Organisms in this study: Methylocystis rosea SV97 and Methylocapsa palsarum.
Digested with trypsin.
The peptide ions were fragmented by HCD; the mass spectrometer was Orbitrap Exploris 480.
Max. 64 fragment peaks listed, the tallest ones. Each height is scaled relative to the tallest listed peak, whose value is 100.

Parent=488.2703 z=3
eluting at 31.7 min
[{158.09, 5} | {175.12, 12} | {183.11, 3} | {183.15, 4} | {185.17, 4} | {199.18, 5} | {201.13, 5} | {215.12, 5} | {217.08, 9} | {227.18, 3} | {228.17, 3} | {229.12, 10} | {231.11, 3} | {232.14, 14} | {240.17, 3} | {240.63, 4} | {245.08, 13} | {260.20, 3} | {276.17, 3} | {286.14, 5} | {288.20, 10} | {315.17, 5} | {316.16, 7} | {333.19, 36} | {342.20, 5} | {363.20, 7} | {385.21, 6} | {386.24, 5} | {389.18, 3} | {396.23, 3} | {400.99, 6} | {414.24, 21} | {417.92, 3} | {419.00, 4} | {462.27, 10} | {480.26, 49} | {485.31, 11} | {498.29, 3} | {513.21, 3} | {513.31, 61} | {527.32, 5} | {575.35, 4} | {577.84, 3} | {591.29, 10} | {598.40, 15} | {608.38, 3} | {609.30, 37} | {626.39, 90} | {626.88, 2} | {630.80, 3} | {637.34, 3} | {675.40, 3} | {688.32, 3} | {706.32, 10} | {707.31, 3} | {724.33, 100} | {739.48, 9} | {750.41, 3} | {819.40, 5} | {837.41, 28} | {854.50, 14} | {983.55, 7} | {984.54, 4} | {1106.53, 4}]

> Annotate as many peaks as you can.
[(175.12, "y1"), (232.14, "y2"), (333.19, "y3"), (480.26, "y4"), (240.63, "y4²⁺"), (609.30, "y5"), (724.33, "y6"), (837.41, "y7"), (315.17, "b3"), (414.24, "b4"), (513.31, "b5"), (626.39, "b6"), (739.48, "b7"), (854.50, "b8"), (983.55, "b9"), (158.09, "y1-NH3"), (215.12, "y2-NH3"), (316.16, "y3-NH3"), (591.29, "y5-H2O"), (706.32, "y6-H2O"), (707.31, "y6-NH3"), (819.40, "y7-H2O"), (396.23, "b4-H2O"), (608.38, "b6-H2O"), (386.24, "a4"), (485.31, "a5"), (598.40, "a6"), (199.18, "internal II-CO"), (201.13, "internal EV-CO"), (217.08, "internal DE-CO"), (227.18, "internal II"), (229.12, "internal EV"), (245.08, "internal DE"), (286.14, "internal GEV"), (342.20, "internal IID"), (385.21, "internal GEVV")]

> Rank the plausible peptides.
KGEVVIIDEFTGR - 99%

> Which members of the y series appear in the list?
y1, y2, y3, y4, y5, y6 and y7.

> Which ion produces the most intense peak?
The peak at m/z 724.33 is the ion y6, which here means the last 6 residues (DEFTGR), charge 1+.